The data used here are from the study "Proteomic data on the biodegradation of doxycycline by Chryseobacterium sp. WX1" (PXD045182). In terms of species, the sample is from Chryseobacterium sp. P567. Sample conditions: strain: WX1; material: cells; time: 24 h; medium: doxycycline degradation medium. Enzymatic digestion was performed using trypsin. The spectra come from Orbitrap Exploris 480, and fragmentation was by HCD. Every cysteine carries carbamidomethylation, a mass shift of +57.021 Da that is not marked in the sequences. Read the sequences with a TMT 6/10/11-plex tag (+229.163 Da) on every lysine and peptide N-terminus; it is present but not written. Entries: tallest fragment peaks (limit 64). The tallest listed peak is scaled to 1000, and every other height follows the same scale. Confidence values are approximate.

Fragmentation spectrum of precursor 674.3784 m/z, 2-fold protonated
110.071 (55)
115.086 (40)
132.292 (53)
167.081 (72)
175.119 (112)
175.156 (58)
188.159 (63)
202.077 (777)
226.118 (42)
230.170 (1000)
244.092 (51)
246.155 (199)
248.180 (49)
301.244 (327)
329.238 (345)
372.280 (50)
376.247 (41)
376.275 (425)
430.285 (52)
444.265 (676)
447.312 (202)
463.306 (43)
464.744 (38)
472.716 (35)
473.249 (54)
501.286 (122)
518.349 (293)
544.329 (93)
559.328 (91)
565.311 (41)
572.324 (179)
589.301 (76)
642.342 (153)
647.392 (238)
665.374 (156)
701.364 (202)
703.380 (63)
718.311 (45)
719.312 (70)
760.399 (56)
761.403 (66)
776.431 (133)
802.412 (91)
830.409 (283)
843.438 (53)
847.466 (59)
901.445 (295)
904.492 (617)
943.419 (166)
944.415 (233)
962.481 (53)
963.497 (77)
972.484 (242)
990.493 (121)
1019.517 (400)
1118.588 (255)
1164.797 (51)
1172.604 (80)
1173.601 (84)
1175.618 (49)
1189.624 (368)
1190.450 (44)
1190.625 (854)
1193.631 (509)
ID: VDGAEEAAK
Estimated probability: 0.99
Chemical formula: C52[13C]8H100N12[15N]2O20
Monoisotopic mass: 1346.7447 Da
Error: -1.8 ppm
Cleavages seen: 8 of 8
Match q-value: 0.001
Measured neutral mass: 1346.742 Da
Order not shown by the fragments: none
Annotated peaks:
376.275  y1 +K
447.312  y2 +A
518.349  y3 +A
647.392  y4 +E
776.431  y5 +E
847.466  y6 +A
904.492  y7 +G
1019.517  y8 +D
329.238  b1 +V
444.265  b2 +D
501.286  b3 +G
572.324  b4 +A
701.364  b5 +E
830.409  b6 +E
901.445  b7 +A
972.484  b8 +A
430.285  y2-NH3
301.244  a1
544.329  a4
802.412  a6
665.374  p-H2O++
244.092  internal DGA
230.170  tag ion